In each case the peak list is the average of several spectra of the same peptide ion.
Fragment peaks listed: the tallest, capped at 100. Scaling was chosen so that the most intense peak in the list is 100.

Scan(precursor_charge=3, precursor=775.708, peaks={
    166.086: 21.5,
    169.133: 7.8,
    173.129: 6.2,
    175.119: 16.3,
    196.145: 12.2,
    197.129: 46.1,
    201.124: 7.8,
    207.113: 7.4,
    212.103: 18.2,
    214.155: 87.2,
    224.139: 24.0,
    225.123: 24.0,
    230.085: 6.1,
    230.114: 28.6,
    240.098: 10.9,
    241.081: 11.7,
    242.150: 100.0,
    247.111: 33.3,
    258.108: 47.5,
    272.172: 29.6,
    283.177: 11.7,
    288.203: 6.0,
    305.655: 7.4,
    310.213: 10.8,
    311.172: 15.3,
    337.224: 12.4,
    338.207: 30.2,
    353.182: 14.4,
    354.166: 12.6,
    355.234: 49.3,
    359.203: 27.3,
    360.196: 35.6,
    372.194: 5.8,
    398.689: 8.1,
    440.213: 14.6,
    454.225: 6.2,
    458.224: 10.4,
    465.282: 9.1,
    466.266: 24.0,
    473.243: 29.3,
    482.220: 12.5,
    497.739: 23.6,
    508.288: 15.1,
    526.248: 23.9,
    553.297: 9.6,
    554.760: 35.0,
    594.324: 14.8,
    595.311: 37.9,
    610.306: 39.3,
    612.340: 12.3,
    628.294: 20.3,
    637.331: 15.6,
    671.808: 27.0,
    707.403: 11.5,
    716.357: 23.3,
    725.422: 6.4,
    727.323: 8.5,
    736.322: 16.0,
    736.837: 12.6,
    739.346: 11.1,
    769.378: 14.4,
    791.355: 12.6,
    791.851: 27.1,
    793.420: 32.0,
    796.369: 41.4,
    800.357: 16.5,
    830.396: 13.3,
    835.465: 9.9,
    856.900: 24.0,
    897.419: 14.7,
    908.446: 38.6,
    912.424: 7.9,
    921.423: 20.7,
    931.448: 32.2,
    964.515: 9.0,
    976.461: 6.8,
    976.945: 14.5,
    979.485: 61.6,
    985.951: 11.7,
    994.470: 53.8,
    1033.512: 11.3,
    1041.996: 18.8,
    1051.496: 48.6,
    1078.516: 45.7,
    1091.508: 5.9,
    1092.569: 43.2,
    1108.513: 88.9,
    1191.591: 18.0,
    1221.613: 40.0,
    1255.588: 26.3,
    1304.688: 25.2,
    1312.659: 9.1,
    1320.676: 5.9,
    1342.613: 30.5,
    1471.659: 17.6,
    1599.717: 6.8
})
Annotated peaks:
175.119: y1
272.172: y2
359.203: y3
473.243: y4
610.306: y5
305.655: y5^2
739.346: y6
796.369: y7
398.689: y7^2
897.419: y8
994.470: y9
497.739: y9^2
1051.496: y10
526.248: y10^2
1108.513: y11
554.760: y11^2
1255.588: y12
628.294: y12^2
1342.613: y13
671.808: y13^2
1471.659: y14
985.951: y18^2
242.150: b2
355.234: b3
612.340: b5
725.422: b6
976.461: y9-H2O
727.323: y14-H2O^2
791.851: y15-H2O^2
976.945: y18-H2O^2
224.139: b2-H2O
225.123: b2-NH3
337.224: b3-H2O
338.207: b3-NH3
465.282: b4-H2O
466.266: b4-NH3
594.324: b5-H2O
595.311: b5-NH3
707.403: b6-H2O
214.155: a2
212.103: int. GGP
230.114: int. QE-CO
240.098: int. QE-H2O
258.108: int. QE
Best match: QLLQELQ[Deamidated]ESFGGPTGEHNSPR [very likely]; else QLLQ[Deamidated]ELQESFGGPTGEHNSPR [long shot]
Molecular formula: C99H153N29O36
Backbone bonds with an ion: 18 of 20
Protein's organism: Escherichia coli
Order taken from the database: Q1-L2, Q4-E5

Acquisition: The analysed material came from Escherichia coli. For these spectra the fragmentation method was HCD.